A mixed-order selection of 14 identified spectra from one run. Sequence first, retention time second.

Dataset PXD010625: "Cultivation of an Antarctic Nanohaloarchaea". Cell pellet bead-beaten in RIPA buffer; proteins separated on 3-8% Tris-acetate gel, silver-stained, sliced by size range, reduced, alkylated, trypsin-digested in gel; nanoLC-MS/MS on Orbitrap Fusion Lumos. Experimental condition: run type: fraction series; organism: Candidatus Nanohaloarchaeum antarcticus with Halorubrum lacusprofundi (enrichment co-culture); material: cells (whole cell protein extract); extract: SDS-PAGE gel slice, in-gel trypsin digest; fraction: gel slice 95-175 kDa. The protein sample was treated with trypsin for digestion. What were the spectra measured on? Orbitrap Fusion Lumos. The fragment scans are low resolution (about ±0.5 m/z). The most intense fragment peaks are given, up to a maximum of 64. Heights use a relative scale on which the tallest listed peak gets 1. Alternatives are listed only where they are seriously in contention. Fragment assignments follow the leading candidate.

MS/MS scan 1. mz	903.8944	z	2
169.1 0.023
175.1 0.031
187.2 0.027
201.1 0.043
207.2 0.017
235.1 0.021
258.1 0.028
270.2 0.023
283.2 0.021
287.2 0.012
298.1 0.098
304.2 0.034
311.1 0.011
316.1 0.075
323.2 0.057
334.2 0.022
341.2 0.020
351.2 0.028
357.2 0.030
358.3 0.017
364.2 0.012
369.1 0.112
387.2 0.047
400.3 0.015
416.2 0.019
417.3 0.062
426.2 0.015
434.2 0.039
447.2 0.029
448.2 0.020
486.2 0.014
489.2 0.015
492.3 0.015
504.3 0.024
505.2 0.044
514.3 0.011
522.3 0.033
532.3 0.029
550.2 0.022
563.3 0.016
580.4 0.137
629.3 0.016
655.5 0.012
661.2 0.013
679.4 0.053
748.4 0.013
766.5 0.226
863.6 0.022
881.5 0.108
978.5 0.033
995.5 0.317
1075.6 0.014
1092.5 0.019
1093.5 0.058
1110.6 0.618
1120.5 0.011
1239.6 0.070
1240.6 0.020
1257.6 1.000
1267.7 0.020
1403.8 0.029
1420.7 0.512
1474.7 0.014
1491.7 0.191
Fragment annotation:
- y1 +R, 175.1
- y2 +E, 304.2
- y3 +L, 417.3
- y4 +Y, 580.4
- y6 +SV, 766.5
- y7 +D, 881.5
- y8 +N, 995.5
- y9 +D, 1110.6
- y10 +F, 1257.6
- y11 +Y, 1420.7
- y12 +A, 1491.7
- b2 +EG, 187.2
- b3 +E, 316.1
- b4 +A, 387.2
- b5 +Y, 550.2
- y7-H2O, 863.6
- y8-NH3, 978.5
- y9-H2O, 1092.5
- y9-NH3, 1093.5
- y10-H2O, 1239.6
- b2-H2O, 169.1
- b3-H2O, 298.1
- b4-H2O, 369.1
- b5-H2O, 532.3
- a5, 522.3
Matches: {"EGEAYFDNDSVYLER": "99%"}
Recorded at 32.6 min

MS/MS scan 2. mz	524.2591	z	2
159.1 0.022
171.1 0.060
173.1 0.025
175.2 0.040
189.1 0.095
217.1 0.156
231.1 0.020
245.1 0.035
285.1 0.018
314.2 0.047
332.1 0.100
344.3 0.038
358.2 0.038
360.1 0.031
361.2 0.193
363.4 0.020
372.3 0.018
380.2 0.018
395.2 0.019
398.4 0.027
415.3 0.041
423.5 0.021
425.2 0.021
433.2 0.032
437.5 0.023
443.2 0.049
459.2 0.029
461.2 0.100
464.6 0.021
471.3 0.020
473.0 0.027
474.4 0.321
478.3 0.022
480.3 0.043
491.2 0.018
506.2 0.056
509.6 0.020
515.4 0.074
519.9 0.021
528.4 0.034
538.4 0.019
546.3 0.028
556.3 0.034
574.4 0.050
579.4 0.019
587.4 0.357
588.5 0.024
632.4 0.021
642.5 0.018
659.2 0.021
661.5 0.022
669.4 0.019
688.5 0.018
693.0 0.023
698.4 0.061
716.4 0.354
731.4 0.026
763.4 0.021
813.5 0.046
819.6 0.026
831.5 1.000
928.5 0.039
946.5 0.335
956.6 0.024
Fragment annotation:
- y1 +R, 175.2
- y2 +W, 361.2
- y3 +I, 474.4
- y4 +L, 587.4
- y5 +E, 716.4
- y6 +D, 831.5
- y7 +D, 946.5
- b2 +TD, 217.1
- b3 +D, 332.1
- b4 +E, 461.2
- b5 +L, 574.4
- y5-H2O, 698.4
- y6-H2O, 813.5
- y7-H2O, 928.5
- b3-H2O, 314.2
- b4-H2O, 443.2
- b5-H2O, 556.3
- a2, 189.1
- a4, 433.2
- a5, 546.3
- immonium W, 159.1
- y4 iso1, 588.5
Matches: {"TDDELIWR": "99%"}
Recorded at 33.4 min

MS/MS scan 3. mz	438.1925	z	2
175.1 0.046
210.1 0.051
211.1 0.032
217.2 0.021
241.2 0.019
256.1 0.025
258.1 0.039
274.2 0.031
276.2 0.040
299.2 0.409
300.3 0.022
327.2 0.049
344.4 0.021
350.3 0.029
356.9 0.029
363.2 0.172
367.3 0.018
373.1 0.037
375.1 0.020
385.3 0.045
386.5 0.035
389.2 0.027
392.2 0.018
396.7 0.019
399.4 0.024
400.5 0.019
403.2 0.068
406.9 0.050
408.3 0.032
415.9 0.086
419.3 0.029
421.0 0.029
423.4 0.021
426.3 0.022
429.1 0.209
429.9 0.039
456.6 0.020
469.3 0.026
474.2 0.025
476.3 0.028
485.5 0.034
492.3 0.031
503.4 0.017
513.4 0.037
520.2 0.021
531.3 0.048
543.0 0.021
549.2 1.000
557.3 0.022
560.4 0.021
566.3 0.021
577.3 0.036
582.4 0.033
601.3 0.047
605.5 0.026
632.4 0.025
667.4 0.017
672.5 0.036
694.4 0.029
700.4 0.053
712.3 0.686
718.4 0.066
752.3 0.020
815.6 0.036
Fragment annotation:
- y2 +EK, 276.2
- y3 +S, 363.2
- y4 +E, 492.3
- y5 +G, 549.2
- y6 +Y, 712.3
- b2 +YY, 327.2
- b4 +GE, 513.4
- y4-H2O, 474.2
- y5-H2O, 531.3
- y6-H2O, 694.4
- a2, 299.2
- prec-H2O++, 429.1
Matches: {"YYGESEK": "99%"}
Recorded at 20.8 min

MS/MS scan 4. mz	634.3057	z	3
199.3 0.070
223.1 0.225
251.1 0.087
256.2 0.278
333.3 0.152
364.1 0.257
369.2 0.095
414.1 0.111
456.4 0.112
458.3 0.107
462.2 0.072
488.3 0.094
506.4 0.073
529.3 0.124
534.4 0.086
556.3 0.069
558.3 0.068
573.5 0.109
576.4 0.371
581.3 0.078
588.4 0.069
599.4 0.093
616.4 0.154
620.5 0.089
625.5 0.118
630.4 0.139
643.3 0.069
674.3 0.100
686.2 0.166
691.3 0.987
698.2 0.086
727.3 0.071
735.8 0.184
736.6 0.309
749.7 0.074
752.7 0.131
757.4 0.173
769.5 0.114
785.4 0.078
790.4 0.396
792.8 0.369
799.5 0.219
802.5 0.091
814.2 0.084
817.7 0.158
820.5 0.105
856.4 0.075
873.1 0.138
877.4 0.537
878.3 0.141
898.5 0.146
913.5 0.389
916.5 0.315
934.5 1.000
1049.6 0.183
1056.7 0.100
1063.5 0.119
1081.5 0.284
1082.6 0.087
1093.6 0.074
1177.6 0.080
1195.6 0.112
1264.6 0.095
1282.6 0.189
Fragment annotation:
- y3 +GTR, 333.3
- y4 +E, 462.2
- y5 +N, 576.4
- y6 +D, 691.3
- y7 +V, 790.4
- y8 +S, 877.4
- y9 +G, 934.5
- y10 +F, 1081.5
- y11 +N, 1195.6
- y12 +S, 1282.6
- b3 +AAL, 256.2
- b4 +L, 369.2
- b5 +S, 456.4
- b8 +YSN, 820.5
- b11++ +FGS, 556.3
- y5-H2O, 558.3
- y6-NH3, 674.3
- y10-H2O, 1063.5
- y11-H2O, 1177.6
- y12-H2O, 1264.6
- b8-H2O, 802.5
- b11-H2O, 1093.6
- y8 iso1, 878.3
- y10 iso1, 1082.6
Matches: {"AALLSYSNFGSVDNEGTR": "99%"}
Recorded at 33.7 min

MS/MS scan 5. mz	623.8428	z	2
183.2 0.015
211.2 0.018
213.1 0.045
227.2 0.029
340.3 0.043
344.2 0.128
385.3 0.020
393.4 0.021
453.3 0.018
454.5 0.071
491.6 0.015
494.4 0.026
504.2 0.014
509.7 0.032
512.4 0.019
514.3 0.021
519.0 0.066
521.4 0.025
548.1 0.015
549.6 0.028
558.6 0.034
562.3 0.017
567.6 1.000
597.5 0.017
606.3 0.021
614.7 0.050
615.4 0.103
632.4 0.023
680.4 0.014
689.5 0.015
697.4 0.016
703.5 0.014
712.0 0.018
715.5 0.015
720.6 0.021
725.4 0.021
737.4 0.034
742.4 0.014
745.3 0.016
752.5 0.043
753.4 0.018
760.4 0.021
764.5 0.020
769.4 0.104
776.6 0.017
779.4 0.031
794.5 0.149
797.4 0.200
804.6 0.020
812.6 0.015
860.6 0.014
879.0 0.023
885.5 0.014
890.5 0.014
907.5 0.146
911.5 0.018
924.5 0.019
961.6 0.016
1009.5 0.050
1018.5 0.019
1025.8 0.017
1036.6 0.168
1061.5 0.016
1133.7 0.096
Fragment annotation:
- y4, 494.4
- y6 +DK, 737.4
- y7 +G, 794.5
- y8 +L, 907.5
- y8++, 454.5
- y9 +E, 1036.6
- y9++, 519.0
- y10 +P, 1133.7
- y10++, 567.6
- b3 +IPE, 340.3
- y6-NH3, 720.6
- a7, 725.4
Matches: {"IPELGDKFATR": "99%"}
Recorded at 28.8 min

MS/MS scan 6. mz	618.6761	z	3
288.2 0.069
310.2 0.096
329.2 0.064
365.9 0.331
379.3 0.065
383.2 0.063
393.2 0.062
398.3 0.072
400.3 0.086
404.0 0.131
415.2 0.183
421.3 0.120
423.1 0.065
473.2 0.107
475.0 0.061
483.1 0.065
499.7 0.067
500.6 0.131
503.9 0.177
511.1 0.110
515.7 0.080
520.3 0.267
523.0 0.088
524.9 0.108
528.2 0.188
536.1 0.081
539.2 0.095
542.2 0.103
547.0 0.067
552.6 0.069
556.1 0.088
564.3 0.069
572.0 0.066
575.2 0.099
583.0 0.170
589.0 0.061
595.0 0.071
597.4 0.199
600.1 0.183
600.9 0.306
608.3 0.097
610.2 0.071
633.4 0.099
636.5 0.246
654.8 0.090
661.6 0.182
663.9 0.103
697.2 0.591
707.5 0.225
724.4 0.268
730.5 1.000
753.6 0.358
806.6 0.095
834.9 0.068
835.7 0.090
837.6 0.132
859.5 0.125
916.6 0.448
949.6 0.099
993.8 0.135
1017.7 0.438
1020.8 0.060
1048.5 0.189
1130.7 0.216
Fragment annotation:
- y3 +VFR, 421.3
- y4 +V, 520.3
- y5 +I, 633.4
- y6 +P, 730.5
- y6++, 365.9
- y7 +E, 859.5
- y8 +G, 916.6
- y9 +T, 1017.7
- y10 +I, 1130.7
- y12++ +PV, 663.9
- b4, 415.2
- b5 +I, 528.2
- b7 +PV, 724.4
- b8 +I, 837.6
- b6-NH3, 608.3
Matches: {"DNQGIPVITGEPIVVFR": "99%"}
Recorded at 40.0 min

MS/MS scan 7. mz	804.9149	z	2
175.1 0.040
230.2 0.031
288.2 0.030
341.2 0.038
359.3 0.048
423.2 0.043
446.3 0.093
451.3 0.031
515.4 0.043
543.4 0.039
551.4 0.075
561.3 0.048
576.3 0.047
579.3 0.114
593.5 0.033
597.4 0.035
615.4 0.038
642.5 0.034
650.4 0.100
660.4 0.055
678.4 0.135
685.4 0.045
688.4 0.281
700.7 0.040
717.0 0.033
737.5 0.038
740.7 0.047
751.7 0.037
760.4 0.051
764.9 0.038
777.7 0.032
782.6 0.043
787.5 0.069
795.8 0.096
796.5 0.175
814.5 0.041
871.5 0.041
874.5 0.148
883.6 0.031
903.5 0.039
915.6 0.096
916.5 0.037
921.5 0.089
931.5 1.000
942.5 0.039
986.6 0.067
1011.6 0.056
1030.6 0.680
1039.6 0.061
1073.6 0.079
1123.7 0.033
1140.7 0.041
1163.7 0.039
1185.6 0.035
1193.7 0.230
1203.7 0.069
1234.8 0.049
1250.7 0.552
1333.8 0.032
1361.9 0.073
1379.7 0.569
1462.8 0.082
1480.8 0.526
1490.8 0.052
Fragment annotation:
- y1 +R, 175.1
- y4 +AVT, 446.3
- y6 +IE, 688.4
- y8 +AD, 874.5
- y9 +G, 931.5
- y10 +V, 1030.6
- y11 +Y, 1193.7
- y11++, 597.4
- y12 +G, 1250.7
- y13 +E, 1379.7
- y14 +T, 1480.8
- b2 +KT, 230.2
- b3 +E, 359.3
- b5 +GY, 579.3
- b6 +V, 678.4
- b9 +GAD, 921.5
- b11 +IE, 1163.7
- b12 +A, 1234.8
- b13 +V, 1333.8
- y13-H2O, 1361.9
- y14-H2O, 1462.8
- b3-H2O, 341.2
- b5-H2O, 561.3
- b6-H2O, 660.4
- b9-H2O, 903.5
- a5, 551.4
- a6, 650.4
- prec-H2O++, 795.8
Matches: {"KTEGYVGADIEAVTR": "99%"}
Recorded at 28.9 min

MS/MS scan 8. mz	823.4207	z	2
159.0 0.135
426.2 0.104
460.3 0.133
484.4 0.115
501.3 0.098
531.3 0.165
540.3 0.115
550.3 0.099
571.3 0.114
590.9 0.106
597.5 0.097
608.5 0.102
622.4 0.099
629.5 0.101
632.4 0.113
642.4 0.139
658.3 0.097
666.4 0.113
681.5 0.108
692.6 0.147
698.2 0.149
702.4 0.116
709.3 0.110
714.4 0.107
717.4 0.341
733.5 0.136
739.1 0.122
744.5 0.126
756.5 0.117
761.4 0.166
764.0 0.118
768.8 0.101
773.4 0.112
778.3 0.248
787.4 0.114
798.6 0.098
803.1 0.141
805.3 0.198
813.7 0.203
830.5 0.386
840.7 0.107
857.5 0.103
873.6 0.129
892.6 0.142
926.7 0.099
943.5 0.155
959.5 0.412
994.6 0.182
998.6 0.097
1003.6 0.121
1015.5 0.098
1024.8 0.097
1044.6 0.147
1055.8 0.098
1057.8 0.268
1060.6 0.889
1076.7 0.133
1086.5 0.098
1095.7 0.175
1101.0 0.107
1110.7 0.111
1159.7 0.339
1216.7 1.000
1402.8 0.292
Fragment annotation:
- y4, 460.3
- y5 +A, 531.3
- y6 +W, 717.4
- y7 +L, 830.5
- y8 +E, 959.5
- y9 +T, 1060.6
- y10 +V, 1159.7
- y11 +G, 1216.7
- y12 +W, 1402.8
- immonium W, 159.0
Matches: {"GSVWGVTELWAAVDR": "99%"}
Recorded at 42.0 min

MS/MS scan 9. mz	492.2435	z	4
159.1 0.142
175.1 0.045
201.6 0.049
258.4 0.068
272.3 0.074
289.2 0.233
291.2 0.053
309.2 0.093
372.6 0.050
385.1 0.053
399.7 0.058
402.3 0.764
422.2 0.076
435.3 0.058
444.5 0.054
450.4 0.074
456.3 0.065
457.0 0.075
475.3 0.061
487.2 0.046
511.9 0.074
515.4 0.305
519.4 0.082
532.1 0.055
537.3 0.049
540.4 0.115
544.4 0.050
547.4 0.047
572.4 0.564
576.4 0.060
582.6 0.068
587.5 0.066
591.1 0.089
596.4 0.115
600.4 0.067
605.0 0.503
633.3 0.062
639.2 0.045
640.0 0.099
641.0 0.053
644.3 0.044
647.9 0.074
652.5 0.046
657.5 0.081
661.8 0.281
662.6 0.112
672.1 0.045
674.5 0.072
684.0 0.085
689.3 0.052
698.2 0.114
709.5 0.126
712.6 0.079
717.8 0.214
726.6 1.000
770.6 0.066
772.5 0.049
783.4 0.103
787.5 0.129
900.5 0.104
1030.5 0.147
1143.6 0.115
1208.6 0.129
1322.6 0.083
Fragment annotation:
- y1 +R, 175.1
- y2 +N, 289.2
- y3 +I, 402.3
- y3++, 201.6
- y4 +L, 515.4
- y4++, 258.4
- y5 +G, 572.4
- y9++, 544.4
- b3 +GNH, 309.2
- b4 +I, 422.2
- b5 +D, 537.3
- b10++, 540.4
- b11 +E, 1208.6
- b11++, 605.0
- b12++ +W, 698.2
- b13++ +G, 726.6
- b3-H2O, 291.2
- immonium W, 159.1
Matches: {"GNHIDADRAEEWGLINR": "99%"}
Recorded at 29.7 min

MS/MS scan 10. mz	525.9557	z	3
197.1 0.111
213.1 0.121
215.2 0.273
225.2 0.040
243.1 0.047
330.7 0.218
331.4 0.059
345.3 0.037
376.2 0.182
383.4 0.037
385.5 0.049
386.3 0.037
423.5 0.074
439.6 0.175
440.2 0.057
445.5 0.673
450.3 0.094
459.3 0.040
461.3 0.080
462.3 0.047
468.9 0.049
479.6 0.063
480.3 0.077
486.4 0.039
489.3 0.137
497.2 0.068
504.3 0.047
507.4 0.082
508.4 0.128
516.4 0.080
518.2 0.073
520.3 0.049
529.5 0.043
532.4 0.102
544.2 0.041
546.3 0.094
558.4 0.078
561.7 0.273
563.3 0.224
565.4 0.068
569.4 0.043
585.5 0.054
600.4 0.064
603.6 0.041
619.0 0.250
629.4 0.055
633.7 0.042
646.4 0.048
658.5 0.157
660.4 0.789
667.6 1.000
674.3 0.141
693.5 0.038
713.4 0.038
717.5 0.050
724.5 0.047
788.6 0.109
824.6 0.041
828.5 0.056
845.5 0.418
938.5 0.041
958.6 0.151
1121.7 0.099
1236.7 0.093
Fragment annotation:
- y3 +FRK, 450.3
- y4 +L, 563.3
- y5 +P, 660.4
- y5++, 330.7
- y6 +Q, 788.6
- y7 +G, 845.5
- y7++, 423.5
- y8 +L, 958.6
- y9 +Y, 1121.7
- y9++, 561.7
- y10 +D, 1236.7
- y10++, 619.0
- y11++ +P, 667.6
- y11+++, 445.5
- b2 +EL, 243.1
- b9++, 507.4
- y4-NH3, 546.3
- y7-NH3, 828.5
- y11-H2O++, 658.5
- b2-H2O, 225.2
- b6-H2O, 713.4
- a2, 215.2
Matches: {"ELPDYLGQPLFRK": "99%"}
Recorded at 34.7 min

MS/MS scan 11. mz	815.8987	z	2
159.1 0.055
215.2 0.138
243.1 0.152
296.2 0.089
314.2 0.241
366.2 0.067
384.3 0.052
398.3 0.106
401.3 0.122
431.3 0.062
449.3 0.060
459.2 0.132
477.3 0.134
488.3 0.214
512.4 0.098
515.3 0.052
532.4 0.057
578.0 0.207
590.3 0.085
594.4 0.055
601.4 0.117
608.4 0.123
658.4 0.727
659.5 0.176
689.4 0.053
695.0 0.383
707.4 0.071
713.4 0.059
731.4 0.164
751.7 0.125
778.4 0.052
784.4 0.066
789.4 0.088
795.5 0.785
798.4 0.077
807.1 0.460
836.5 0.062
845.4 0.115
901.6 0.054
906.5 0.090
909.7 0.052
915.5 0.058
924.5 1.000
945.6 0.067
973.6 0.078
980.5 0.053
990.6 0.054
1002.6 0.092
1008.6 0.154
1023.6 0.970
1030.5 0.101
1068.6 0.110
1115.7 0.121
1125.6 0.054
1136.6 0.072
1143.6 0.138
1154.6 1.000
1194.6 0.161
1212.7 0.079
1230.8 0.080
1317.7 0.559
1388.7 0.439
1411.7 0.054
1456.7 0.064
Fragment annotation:
- y3 +PER, 401.3
- y4 +S, 488.3
- y5 +L, 601.4
- y6 +G, 658.4
- y7 +H, 795.5
- y7++, 398.3
- y8 +E, 924.5
- y9 +V, 1023.6
- y9++, 512.4
- y10 +M, 1154.6
- y10++, 578.0
- y11 +Y, 1317.7
- y12 +A, 1388.7
- y12++, 695.0
- y13++ +L, 751.7
- b2 +EL, 243.1
- b3 +A, 314.2
- b4 +Y, 477.3
- b5 +M, 608.4
- b6 +V, 707.4
- b7 +E, 836.5
- b8 +H, 973.6
- b9 +G, 1030.5
- b10 +L, 1143.6
- b11 +S, 1230.8
- b13 +PE, 1456.7
- y3-NH3, 384.3
- y7-NH3, 778.4
- y8-H2O, 906.5
- y10-H2O, 1136.6
- b3-H2O, 296.2
- b4-H2O, 459.2
- b5-H2O, 590.3
- b6-H2O, 689.4
- b10-H2O, 1125.6
- b11-H2O, 1212.7
- a2, 215.2
- a4, 449.3
- a8, 945.6
- prec-H2O++, 807.1
Matches: {"ELAYMVEHGLSPER": "99%"}
Recorded at 31.5 min

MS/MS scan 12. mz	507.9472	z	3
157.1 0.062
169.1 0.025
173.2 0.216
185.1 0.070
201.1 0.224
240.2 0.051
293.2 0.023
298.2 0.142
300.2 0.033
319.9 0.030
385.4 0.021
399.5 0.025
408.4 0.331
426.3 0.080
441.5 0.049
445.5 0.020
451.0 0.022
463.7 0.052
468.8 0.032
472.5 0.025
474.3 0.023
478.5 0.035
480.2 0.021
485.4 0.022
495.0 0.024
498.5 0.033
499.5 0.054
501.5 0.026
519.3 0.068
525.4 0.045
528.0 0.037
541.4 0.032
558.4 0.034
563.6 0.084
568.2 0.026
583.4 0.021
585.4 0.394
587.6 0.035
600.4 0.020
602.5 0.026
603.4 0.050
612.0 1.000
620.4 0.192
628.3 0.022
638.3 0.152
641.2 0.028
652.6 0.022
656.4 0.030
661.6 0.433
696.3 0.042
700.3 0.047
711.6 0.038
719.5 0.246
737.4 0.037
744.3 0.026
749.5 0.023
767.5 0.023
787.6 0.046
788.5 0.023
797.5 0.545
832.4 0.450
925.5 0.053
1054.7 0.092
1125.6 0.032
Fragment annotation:
- y5, 585.4
- y6 +D, 700.3
- y7 +P, 797.5
- y7++, 399.5
- y8 +K, 925.5
- y9 +E, 1054.7
- y9++, 528.0
- y10 +A, 1125.6
- y10++, 563.6
- y11++ +P, 612.0
- y11+++, 408.4
- y12++ +V, 661.6
- b2 +TV, 201.1
- b3 +V, 300.2
- a2, 173.2
Matches: {"TVVPAEKPDPELAR": "99%"}
Recorded at 26.0 min

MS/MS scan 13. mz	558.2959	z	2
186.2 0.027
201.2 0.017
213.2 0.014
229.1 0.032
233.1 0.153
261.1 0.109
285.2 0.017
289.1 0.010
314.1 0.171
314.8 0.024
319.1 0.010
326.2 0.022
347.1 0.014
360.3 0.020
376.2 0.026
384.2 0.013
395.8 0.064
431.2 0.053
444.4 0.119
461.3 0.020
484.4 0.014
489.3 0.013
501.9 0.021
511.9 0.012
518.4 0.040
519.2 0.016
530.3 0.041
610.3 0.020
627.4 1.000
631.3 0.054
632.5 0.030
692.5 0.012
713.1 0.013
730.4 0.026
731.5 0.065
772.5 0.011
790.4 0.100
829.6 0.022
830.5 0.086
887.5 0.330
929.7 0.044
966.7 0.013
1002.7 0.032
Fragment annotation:
- y4, 431.2
- y5 +V, 530.3
- y6 +P, 627.4
- y6++, 314.1
- y7 +Y, 790.4
- y7++, 395.8
- y8 +P, 887.5
- y8++, 444.4
- y9++ +D, 501.9
- b2 +ID, 229.1
- b3 +P, 326.2
- a4, 461.3
Matches: {"IDPYPVAANR": "99%"}
Recorded at 27.1 min

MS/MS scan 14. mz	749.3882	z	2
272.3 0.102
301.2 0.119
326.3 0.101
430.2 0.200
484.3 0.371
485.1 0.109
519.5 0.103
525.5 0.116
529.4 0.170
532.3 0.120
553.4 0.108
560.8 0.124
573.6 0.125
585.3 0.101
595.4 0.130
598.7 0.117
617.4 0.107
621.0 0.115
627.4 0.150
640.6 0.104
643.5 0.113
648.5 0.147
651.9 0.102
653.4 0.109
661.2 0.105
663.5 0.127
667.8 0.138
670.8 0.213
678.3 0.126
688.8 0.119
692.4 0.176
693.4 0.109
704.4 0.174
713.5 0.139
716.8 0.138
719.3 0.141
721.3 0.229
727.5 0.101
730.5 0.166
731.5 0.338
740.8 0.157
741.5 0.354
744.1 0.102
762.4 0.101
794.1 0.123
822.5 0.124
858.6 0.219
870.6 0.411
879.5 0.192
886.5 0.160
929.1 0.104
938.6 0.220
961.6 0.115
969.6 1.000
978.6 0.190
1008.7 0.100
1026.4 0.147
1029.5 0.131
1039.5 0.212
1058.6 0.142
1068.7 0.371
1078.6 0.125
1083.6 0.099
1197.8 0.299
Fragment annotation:
- y4, 484.3
- y6 +AW, 741.5
- y7 +E, 870.6
- y8 +V, 969.6
- y9 +V, 1068.7
- y10 +E, 1197.8
- y11++ +Q, 663.5
- b3 +DGQ, 301.2
- b4 +E, 430.2
- b5 +V, 529.4
- y5-NH3, 653.4
- a10, 1083.6
- prec-H2O++, 740.8
- y4 iso1, 485.1
Matches: {"DGQEVVEAWPVIR": "99%"}
Recorded at 36.3 min